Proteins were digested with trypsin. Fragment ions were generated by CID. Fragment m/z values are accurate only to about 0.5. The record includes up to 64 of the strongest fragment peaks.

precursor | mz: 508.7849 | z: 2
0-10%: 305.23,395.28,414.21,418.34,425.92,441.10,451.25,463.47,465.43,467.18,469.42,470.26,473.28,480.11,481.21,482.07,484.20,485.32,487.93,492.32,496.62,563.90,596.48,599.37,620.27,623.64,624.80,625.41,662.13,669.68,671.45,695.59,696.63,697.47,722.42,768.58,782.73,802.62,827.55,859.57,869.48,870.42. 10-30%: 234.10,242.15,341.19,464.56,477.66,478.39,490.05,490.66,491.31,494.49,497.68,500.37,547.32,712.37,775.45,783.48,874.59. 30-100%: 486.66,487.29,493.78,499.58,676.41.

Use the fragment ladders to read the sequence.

Precursor m/z 508.7849, charge 2+, neutral mass 1015.555 Da.

Stepping through the y ions from the C-terminus, beginning from water plus a proton (19.018):
y2 234.10: +215.08 = a gap that could be K/Q + S, or N + T
y3 305.23: +71.13 = A
y4 418.34: +113.11 = L/I
y5 547.32: +128.98 = E
y6 676.41: +129.09 = E
y7 775.45: +99.04 = V
y8 874.59: +99.14 = V
The gap from the last y ion to the whole peptide (MH+) is 141.97, which corresponds to a gap consistent with A + A

The b-ion series, read from the N-terminus, with a start of 1.007 (one proton):
b2 242.15: +241.14 = a gap that could be K/Q + L/I
b3 341.19: +99.04 = V
b4 470.26: +129.07 = E
b5 599.37: +129.11 = E
b6 712.37: +113.00 = L/I
b7 783.48: +71.11 = A
b8 870.42: +86.94 = S
Gap between the last b ion and the whole peptide (MH+, less water): 128.13 = K/Q

That gives [141.97 Da]VVEELAS(K/Q); these steps do not settle the rest. L stands for leucine or isoleucine, which have the same mass.

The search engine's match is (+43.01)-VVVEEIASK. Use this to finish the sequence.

- (+43.01)-V: calculated 142.074, observed 141.97
The whole peptide comes to 1015.555 Da, against 1015.555 measured.

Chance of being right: 90%
Ion assignments: 234.10 y2 | 305.23 y3 | 418.34 y4 | 547.32 y5 | 676.41 y6 | 775.45 y7 | 874.59 y8 | 242.15 b2 | 341.19 b3 | 470.26 b4 | 599.37 b5 | 712.37 b6 | 783.48 b7 | 870.42 b8 | 499.58 precursor-H2O^2